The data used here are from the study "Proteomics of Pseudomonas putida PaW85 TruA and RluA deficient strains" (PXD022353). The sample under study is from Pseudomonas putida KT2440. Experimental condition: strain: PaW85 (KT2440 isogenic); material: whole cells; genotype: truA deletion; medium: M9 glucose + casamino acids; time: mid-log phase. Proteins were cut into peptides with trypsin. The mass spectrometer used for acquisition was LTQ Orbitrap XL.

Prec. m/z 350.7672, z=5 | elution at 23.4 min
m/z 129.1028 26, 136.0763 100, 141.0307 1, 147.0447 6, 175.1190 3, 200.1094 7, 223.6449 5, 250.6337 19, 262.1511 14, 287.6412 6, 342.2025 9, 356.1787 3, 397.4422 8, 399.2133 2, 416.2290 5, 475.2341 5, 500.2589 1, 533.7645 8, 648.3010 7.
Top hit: YYKNDGTRHDTHSR
Probability correct: 99%
PTMs: none
Error: +1.0 ppm
Matched intensity: 72%
Backbone bonds with an ion: 7 of 13
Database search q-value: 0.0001
Organism: Pseudomonas putida
Precursor neutral mass: 1748.800 Da
Stretches of unproven order: N4-D5, G6-D10
Assigned peaks: 136.0763 -> imm(Y); 175.1190 -> y1; 200.1094 -> y3++; 250.6337 -> y4++; 262.1511 -> y2; 356.1787 -> y9+++; 399.2133 -> y3; 475.2341 -> y12+++; 500.2589 -> y4; 533.7645 -> y9++; 648.3010 -> y11++